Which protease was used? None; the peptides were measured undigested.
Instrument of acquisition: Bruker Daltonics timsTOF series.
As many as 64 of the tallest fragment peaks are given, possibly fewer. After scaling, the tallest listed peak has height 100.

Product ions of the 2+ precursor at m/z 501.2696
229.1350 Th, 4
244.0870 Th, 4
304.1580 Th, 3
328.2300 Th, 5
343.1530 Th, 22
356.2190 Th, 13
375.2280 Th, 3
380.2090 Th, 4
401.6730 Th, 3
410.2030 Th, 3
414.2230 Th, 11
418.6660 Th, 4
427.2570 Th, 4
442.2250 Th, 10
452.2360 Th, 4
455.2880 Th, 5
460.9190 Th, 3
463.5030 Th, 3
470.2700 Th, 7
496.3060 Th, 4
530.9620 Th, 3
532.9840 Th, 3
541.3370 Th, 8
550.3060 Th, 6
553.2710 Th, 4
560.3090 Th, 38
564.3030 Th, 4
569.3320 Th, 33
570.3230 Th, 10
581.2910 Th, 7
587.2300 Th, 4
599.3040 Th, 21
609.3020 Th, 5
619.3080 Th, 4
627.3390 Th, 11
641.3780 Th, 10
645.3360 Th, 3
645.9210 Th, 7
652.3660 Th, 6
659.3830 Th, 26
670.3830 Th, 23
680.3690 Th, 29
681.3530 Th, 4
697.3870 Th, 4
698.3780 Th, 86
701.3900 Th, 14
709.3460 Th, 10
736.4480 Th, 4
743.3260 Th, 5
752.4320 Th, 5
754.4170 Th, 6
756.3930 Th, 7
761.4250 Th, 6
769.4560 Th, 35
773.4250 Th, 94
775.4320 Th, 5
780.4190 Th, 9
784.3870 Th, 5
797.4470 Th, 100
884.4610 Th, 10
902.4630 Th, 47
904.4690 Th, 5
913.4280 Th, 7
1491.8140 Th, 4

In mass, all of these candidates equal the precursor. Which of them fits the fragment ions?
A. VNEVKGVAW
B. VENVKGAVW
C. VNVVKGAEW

Answer B: VENVKGAVW. b and y ions matched in the spectrum: 8 for A, 11 for B and 2 for C.

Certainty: 99%
Labelled peaks: 797.4470 is b8, 773.4250 is y7, 698.3780 is b7, 902.4630 is y8, 560.3090 is y5, 769.4560 is a8, 680.3690 is b7-H2O, 659.3830 is y6, 670.3830 is a7, 343.1530 is b3, 627.3390 is b6, 570.3230 is b5, 884.4610 is y8-H2O, 442.2250 is b4, 780.4190 is b8-NH3, 756.3930 is y7-NH3, 244.0870 is internal EN, 681.3530 is b7-NH3, 304.1580 is y2